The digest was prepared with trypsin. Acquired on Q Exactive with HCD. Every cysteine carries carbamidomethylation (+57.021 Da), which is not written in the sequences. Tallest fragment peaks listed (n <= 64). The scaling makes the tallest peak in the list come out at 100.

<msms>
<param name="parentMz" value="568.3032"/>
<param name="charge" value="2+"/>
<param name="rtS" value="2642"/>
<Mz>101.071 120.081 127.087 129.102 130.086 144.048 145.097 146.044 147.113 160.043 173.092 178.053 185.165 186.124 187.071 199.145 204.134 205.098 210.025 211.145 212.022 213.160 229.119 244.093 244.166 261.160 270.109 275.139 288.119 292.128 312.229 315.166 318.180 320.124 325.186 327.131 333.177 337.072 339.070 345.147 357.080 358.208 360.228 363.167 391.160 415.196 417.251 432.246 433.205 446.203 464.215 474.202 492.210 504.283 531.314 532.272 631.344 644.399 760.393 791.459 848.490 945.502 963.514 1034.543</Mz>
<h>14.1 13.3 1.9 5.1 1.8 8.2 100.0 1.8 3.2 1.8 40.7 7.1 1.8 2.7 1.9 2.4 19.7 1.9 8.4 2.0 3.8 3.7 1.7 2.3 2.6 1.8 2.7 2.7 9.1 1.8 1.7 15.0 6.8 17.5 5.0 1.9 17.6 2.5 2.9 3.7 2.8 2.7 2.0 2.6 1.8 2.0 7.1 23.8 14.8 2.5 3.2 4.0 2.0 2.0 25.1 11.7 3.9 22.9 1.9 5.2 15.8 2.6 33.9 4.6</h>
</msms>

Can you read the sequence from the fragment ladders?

The precursor, m/z 568.3032 with charge state 2+, has neutral mass 1134.592 Da.

y ladder as read from the C-terminus, with water plus a proton (19.018) as the base:
y1 147.113: +128.095 = K
y2 204.134: +57.021 = G
y3 333.177: +129.043 = E
y4 432.246: +99.069 = V
y5 531.314: +99.068 = V
y6 644.399: +113.085 = L/I
y7 791.459: +147.060 = F
y8 848.490: +57.031 = G
y9 963.514: +115.024 = D
y10 1034.543: +71.029 = A
Going from the last y ion to the whole peptide (MH+): 101.06 = T

Starting from a proton (1.007), the b series reads from the N-terminus:
b2 173.092: +172.085 = possibly A + T
b3 288.119: +115.027 = D
b5 492.210: +204.091 = possibly F + G

The assignment is TADGFIVVEGK, and calculation gives its mass as 1134.592 Da. The ladders do not distinguish L from I.

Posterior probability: 99%
Matched peaks:
Imm-F 120.08
y1-H2O 129.10
y1-NH3 130.09
a2 145.10
y1 147.11
b2 173.09
int(IV-CO) 185.17
y2-H2O 186.12
int(AD) 187.07
int(VV) 199.15
y2 204.13
int(GF) 205.10
int(IV) 213.16
int(VE) 229.12
int(ADG) 244.09
int(FI) 261.16
b3-H2O 270.11
b3 288.12
int(IVV) 312.23
y3-H2O 315.17
int(GFI) 318.18
int(DGF) 320.12
b4-H2O 327.13
y3 333.18
int(FIV) 360.23
int(ADGF) 391.16
int(GFIV) 417.25
y4 432.25
int(DGFI) 433.21
a5 464.22
b5-H2O 474.20
b5 492.21
y5 531.31
y6 644.40
y7 791.46
y8 848.49
y9-H2O 945.50
y9 963.51
y10 1034.54